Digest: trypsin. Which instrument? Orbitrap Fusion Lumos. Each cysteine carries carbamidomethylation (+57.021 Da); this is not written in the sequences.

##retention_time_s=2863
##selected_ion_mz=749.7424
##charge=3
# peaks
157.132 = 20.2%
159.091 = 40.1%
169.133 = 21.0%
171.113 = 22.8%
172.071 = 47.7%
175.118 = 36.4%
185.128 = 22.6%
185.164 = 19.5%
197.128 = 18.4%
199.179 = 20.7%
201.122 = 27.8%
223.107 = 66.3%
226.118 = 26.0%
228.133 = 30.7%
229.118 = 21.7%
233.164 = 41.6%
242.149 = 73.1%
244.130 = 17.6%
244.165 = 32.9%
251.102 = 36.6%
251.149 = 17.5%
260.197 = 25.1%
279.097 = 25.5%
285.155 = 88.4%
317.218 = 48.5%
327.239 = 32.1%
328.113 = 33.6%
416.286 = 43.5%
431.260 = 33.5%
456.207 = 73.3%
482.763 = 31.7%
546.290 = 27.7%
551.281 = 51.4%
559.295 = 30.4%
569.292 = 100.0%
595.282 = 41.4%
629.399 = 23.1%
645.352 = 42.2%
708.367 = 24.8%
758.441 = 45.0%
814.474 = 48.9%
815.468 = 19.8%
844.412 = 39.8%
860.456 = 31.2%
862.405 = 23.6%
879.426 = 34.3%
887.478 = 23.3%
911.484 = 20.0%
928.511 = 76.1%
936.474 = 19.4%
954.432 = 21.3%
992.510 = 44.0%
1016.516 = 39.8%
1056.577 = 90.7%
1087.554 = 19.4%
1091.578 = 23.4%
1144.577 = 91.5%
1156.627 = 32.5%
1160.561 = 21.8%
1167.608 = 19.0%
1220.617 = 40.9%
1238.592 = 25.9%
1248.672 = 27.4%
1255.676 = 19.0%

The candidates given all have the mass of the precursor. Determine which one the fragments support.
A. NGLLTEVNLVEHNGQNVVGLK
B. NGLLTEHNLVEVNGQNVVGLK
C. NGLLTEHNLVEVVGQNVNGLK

B fits best. The number of matched b and y ions is 8 for A, 15 for B and 13 for C.

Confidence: 99%
Assignments:
* 285.155 = b3
* 928.511 = y9
* 814.474 = y8
* 317.218 = y3
* 172.071 = b2
* 992.510 = b9
* 416.286 = y4
* 1220.617 = b11
* 879.426 = b8
* 1156.627 = y11
* 546.290 = b10(2+)
* 260.197 = y2
* 708.367 = b13-H2O(2+)
* 862.405 = b8-NH3
* 1091.578 = b10
* 629.399 = y6
* 911.484 = y9-NH3
* 1255.676 = y12